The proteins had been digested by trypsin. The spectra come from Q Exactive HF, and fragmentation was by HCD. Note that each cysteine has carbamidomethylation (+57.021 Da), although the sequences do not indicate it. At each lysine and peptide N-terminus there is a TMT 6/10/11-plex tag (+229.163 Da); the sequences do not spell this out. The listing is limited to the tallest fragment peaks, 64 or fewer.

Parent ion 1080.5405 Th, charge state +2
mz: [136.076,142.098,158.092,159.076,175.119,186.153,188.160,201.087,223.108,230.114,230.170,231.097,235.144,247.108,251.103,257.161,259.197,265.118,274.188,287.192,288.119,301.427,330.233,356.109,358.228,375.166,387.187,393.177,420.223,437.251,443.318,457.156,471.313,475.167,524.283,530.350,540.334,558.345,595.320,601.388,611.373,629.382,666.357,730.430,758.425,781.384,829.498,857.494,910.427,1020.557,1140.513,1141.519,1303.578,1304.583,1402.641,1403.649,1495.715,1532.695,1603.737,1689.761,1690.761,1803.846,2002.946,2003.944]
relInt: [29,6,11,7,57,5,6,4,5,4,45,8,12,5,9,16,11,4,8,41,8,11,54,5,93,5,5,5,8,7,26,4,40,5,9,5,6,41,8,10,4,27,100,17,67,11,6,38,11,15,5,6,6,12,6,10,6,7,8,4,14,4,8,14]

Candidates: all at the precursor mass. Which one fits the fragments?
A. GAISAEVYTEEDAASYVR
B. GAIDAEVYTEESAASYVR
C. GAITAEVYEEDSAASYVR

Option A.

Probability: 99%
Assignments:
- 666.357: y(6)+
- 358.228: b(2)+
- 758.425: b(6)+
- 175.119: y(1)+
- 330.233: a(2)+
- 230.170: intact tag
- 558.345: b(4)+
- 287.192: b(1)+
- 471.313: b(3)+
- 857.494: b(7)+
- 136.076: Y immonium
- 629.382: b(5)+
- 443.318: a(3)+
- 730.430: a(6)+
- 257.161: y(2)-NH3+
- 1020.557: b(8)+
- 781.384: y(7)+
- 910.427: y(8)+
- 259.197: a(1)+
- 158.092: y(1)-NH3+
- 601.388: a(5)+
- 524.283: y(4)+
- 251.103: SY internal
- 274.188: y(2)+
- 231.097: TE internal
- 595.320: y(5)+
- 288.119: SAE internal
- 420.223: y(3)-NH3+
- 437.251: y(3)+
- 159.076: SA internal
- 1303.578: y(11)+
- 1141.519: y(10)+ isotope
- 540.334: b(4)-H2O+
- 1402.641: y(12)+
- 829.498: a(7)+
- 475.167: TEED internal
- 393.177: AASY internal
- 247.108: YT-H2O internal
- 387.187: SAEV internal
- 1140.513: y(10)+
- 223.108: SY-CO internal
- 530.350: a(4)+
- 265.118: YT internal
- 230.114: AAS internal
- 611.373: b(5)-H2O+
- 201.087: AE internal
- 1689.761: y(15)+